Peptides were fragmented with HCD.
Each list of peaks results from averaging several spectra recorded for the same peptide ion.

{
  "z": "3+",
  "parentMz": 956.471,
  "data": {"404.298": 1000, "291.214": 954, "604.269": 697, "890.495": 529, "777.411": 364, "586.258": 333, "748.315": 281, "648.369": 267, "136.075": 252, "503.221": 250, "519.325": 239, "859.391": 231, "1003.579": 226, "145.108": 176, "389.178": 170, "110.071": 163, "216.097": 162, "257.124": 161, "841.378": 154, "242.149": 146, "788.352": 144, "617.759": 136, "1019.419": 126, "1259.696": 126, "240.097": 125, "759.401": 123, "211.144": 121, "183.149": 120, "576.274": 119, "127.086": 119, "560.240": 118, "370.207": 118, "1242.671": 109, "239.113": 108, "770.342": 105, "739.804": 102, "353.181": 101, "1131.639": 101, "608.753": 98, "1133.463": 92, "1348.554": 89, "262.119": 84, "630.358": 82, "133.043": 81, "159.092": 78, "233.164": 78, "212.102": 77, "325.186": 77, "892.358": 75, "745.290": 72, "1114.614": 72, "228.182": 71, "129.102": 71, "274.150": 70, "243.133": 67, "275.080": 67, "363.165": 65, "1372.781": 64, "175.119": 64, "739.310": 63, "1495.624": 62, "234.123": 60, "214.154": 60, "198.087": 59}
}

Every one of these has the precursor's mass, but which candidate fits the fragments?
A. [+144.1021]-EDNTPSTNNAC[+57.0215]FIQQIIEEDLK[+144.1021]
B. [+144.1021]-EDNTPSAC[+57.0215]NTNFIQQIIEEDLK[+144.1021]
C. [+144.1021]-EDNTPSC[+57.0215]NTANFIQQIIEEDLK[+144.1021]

Answer: B, [+144.1021]-EDNTPSAC[+57.0215]NTNFIQQIIEEDLK[+144.1021]. Matched b and y ions by option: 18 for A, 20 for B and 18 for C.

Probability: 0.99
Peaks accounted for: {"y1": 291.214, "y2": 404.298, "y3": 519.325, "y4": 648.369, "y5": 777.411, "y6": 890.495, "y7": 1003.579, "y8": 1131.639, "y9": 1259.696, "y10": 1372.781, "b1": 274.150, "b2": 389.178, "b3": 503.221, "b4": 604.269, "b6": 788.352, "b7": 859.391, "b8": 1019.419, "b9": 1133.463, "b11": 1348.554, "b12": 1495.624, "y4-H2O": 630.358, "y5-H2O": 759.401, "y8-NH3": 1114.614, "y9-NH3": 1242.671, "b4-H2O": 586.258, "b6-H2O": 770.342, "b7-H2O": 841.378, "a4": 576.274, "internal-NT-H2O": 198.087, "internal-IQ-CO": 214.154, "internal-NT": 216.097, "internal-NF-CO": 234.123, "internal-IQ": 242.149, "internal-IE": 243.133, "internal-QQ": 257.124, "internal-NF": 262.119, "internal-C[+57.0215]N": 275.080, "internal-TNF": 363.165, "internal-IQQ": 370.207, "imm. C(cam)": 133.043, "cleaved tag": 145.108}